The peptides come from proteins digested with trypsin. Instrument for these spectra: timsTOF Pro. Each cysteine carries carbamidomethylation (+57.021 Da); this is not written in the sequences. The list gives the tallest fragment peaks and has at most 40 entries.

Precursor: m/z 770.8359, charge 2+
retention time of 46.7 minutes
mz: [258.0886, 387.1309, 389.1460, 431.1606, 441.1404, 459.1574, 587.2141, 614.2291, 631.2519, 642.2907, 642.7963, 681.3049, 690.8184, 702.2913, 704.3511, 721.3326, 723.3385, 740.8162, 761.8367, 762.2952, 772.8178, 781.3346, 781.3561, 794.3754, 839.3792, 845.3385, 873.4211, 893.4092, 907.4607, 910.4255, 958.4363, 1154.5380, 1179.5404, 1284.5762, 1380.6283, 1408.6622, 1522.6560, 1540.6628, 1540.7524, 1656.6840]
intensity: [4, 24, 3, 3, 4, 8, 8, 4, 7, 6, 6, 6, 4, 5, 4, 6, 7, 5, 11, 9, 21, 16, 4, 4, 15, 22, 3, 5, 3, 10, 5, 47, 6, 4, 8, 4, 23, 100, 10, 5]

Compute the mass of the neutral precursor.
1539.657 Da. Working: subtract the proton mass 1.00728 from the m/z, then multiply by 2.

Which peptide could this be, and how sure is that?
CPEPFAGTACQFR
Posterior probability: 99%

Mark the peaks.
681.30 → y5
839.38 → y7
910.43 → y8
1154.54 → y10
642.29 → y11(2+)
1380.63 → y12
690.82 → y12(2+)
258.09 → b2
387.13 → b3
631.25 → b5
702.29 → b6
761.84 → prec-H2O(2+)
1540.66 → prec
642.80 → y11(2+)+i